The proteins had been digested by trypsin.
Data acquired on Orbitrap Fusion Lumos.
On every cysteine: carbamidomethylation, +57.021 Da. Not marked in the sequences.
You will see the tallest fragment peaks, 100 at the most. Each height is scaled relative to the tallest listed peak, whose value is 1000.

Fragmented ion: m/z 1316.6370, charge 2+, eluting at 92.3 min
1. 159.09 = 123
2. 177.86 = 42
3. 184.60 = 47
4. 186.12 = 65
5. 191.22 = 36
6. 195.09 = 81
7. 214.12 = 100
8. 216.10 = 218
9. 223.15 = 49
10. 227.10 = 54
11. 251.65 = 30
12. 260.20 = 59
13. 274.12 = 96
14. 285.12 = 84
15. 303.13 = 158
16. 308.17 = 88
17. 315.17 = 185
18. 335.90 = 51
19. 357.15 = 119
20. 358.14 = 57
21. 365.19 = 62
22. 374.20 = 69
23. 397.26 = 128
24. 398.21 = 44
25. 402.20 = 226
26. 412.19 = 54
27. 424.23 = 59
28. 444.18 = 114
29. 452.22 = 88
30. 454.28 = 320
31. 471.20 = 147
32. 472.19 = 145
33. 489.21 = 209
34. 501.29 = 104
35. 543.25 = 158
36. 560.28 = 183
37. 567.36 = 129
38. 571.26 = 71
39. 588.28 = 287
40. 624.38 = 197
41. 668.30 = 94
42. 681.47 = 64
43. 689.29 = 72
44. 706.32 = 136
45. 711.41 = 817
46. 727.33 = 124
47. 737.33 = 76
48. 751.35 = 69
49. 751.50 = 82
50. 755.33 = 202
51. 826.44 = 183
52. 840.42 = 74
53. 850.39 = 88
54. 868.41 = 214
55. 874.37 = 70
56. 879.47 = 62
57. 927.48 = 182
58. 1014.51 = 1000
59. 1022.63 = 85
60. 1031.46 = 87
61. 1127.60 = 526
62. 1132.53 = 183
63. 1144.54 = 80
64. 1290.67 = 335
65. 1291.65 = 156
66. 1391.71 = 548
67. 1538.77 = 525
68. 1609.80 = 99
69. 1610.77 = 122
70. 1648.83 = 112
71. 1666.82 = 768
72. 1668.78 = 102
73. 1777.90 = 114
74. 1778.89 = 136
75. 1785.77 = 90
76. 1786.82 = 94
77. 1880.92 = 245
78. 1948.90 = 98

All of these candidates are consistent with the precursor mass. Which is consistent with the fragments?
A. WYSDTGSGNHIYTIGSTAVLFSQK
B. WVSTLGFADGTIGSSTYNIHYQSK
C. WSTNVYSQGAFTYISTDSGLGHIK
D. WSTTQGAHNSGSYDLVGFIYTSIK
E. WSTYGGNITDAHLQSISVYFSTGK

Option C, WSTNVYSQGAFTYISTDSGLGHIK. b and y ions matched in the spectrum: 0 for A, 0 for B, 19 for C, 3 for D and 1 for E.

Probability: 0.99
Fragment annotation:
260.20 → y2
397.26 → y3
454.28 → y4
567.36 → y5
624.38 → y6
711.41 → y7
826.44 → y8
927.48 → y9
1014.51 → y10
1127.60 → y11
1290.67 → y12
1391.71 → y13
1538.77 → y14
1609.80 → y15
1666.82 → y16
274.12 → b2
489.21 → b4
588.28 → b5
751.35 → b6
1648.83 → y16-H2O
1777.90 → y17-NH3
357.15 → b3-H2O
471.20 → b4-H2O
472.19 → b4-NH3
571.26 → b5-NH3
560.28 → a5
186.12 → internal NV-CO
195.09 → internal GH
214.12 → internal NV
216.10 → internal TN
285.12 → internal STN-H2O
303.13 → internal STN
308.17 → internal LGH
315.17 → internal TNV
365.19 → internal GLGH
402.20 → internal STNV
412.19 → internal FTY
159.09 → immonium W
1778.89 → y17-NH3 13C